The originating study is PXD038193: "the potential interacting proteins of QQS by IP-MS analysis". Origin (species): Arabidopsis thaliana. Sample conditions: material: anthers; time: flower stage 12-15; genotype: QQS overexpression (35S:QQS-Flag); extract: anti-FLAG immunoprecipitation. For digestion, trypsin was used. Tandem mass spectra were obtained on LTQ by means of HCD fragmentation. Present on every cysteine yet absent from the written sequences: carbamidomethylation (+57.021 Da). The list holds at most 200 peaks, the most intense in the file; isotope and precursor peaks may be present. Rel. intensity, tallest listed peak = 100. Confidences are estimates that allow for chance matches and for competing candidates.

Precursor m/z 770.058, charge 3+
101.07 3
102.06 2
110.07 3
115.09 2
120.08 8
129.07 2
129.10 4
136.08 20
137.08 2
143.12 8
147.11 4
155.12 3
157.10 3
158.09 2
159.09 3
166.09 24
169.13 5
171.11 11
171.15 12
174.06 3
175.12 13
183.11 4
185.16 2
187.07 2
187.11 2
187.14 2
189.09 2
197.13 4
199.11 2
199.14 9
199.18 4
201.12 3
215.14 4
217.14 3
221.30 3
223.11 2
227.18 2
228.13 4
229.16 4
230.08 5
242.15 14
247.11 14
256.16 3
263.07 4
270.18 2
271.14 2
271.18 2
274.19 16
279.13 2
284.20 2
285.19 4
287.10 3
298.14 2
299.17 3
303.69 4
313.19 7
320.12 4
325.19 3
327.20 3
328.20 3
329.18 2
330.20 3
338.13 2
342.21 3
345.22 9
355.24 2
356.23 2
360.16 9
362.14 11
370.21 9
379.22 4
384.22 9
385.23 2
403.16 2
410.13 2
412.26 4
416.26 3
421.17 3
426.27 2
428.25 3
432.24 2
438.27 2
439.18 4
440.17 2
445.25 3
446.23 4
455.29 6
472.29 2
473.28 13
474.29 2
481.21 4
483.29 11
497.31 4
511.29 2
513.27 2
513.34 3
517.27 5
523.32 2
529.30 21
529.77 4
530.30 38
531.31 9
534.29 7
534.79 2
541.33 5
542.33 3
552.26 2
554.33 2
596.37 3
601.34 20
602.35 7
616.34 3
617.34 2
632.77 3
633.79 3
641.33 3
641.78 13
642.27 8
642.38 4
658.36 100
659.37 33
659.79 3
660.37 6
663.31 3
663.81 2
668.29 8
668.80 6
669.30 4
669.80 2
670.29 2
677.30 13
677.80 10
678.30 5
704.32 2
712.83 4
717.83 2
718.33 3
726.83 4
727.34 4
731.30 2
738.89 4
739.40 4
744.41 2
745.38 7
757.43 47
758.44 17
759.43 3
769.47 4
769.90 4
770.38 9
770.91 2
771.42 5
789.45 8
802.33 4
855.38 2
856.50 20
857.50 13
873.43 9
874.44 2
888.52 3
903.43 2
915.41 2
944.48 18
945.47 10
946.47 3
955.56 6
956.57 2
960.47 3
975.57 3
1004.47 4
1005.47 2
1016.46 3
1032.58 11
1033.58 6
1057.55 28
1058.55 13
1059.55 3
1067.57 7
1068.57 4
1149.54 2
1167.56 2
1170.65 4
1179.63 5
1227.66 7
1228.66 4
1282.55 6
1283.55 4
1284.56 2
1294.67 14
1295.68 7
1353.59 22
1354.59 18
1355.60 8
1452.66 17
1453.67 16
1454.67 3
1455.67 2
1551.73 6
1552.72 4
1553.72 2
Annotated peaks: 658.36 (y8); 757.43 (y9); 530.30 (y6); 659.37 (y8+i); 1353.59 (b12); 856.50 (y10); 136.08 (imm Y); 601.34 (y7); 1354.59 (b12+i); 1452.66 (b13); 758.44 (y9+i); 1453.67 (b13+i); 242.15 (int AGL); 175.12 (y1); 641.78 (b11²⁺); 677.30 (b12²⁺); 473.28 (y5); 171.15 (int VV-CO); 171.11 (int AV); 677.80 (b12²⁺+i); 199.14 (int VV); 531.31 (y6+i); 143.12 (int AV-CO); 668.29 (b12-H2O²⁺); 1355.60 (b12+2i); 955.56 (y11); 1282.55 (b11); 668.80 (b12-H2O²⁺+i); 660.37 (y8+2i); 1551.73 (b14); 678.30 (b12²⁺+2i); 129.10 (int VG-CO); 320.12 (b3-H2O); 228.13 (int VGA); 726.83 (b13²⁺); 1283.55 (b11+i); 1552.72 (b14+i); 439.18 (b4); 379.22 (y9²⁺); 197.13 (int TI-H2O); 727.34 (b13²⁺+i); 1004.47 (b9); 669.30 (b12-H2O²⁺+2i); 215.14 (int TI); 1454.67 (b13+2i); 759.43 (y9+2i); 416.26 (y4); 256.16 (int VVG); 327.20 (int VVGA); 641.33 (y8-NH3); 101.07 (int GA-CO); 110.07 (imm H); 632.77 (b11-H2O²⁺); 421.17 (b4-H2O); 299.17 (int GAGL); 157.10 (int VG); 718.33 (b13-H2O²⁺+i); 328.20 (y3-NH3); 903.43 (b8); 717.83 (b13-H2O²⁺); 1005.47 (b9+i); 956.57 (y11+i); 669.80 (b12-H2O²⁺+3i); 474.29 (y5+i); 338.13 (b3); 513.27 (y6-NH3); 158.09 (y1-NH3); 137.08 (imm Y+i); 1284.56 (b11+2i); 270.18 (int AVV); 1455.67 (b13+3i); 1553.72 (b14+2i); 355.24 (int VVVG); 187.07 (int DA); 271.18 (y2-NH3); 187.14 (int TI-CO); 129.07 (int GA)
Suggested sequence: SSYTIVDHTYDAVVVGAGGAGLR
Estimated probability: 99%
Monoisotopic mass: 2307.1495 Da
Explained intensity: 53%
Bond coverage: 14 of 22
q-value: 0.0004
Measured neutral mass: 2307.152 Da
Order not shown by the fragments: S1-Y3, I5-H8, Y10-D11, A20-L22
Apparently also in the isolation window: VM(ox)DFGSVFLPSPTK (2+, m/z 770.89): 147.11 (y1); 247.11 (b2); 362.14 (b3); 432.24 (y4); 529.30 (y5); 642.38 (y6); 789.45 (y7); 1032.58 (y10); 1294.67 (y12)